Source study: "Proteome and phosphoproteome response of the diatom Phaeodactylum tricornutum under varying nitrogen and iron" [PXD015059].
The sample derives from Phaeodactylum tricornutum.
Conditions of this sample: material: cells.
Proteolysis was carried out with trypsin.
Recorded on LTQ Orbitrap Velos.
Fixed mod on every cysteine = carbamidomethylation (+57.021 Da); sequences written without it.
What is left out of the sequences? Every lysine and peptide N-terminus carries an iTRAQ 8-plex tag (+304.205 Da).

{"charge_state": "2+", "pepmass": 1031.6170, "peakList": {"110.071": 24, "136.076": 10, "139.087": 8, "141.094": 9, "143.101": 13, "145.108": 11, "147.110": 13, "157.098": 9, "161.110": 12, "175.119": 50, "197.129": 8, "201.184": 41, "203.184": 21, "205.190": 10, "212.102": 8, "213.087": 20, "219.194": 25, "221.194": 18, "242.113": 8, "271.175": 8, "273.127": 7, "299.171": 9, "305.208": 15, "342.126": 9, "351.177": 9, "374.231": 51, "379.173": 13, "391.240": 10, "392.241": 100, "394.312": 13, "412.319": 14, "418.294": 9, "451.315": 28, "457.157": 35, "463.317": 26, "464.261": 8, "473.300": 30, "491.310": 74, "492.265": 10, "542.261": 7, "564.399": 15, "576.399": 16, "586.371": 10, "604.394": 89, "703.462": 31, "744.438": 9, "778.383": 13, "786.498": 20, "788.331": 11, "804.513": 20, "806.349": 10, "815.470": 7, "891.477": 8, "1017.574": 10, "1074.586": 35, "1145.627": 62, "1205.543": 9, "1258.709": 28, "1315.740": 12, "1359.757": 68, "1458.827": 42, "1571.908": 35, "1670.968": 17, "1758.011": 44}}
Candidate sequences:
1. SVLVTIAGTTASALGQIR (99%)
Chemical formula: C83[13C]7H160N25[15N]O28
Theoretical neutral mass: 2061.2101 Da
Intensity explained: 59%
Stretches of unproven order: S12-A13, L14-I17
Peak annotations: {"175.119": "y1", "271.175": "y2-NH3", "299.171": "LGQ internal", "392.241": "b1", "463.317": "a2", "473.300": "b2-H2O", "491.310": "b2", "576.399": "a3", "586.371": "y5", "604.394": "b3", "703.462": "b4", "744.438": "y7", "786.498": "b5-H2O", "804.513": "b5", "815.470": "y8", "1017.574": "y10", "1074.586": "y11", "1145.627": "y12", "1258.709": "y13", "1359.757": "y14", "1458.827": "y15", "1571.908": "y16", "1670.968": "y17", "1758.011": "b16-NH3"}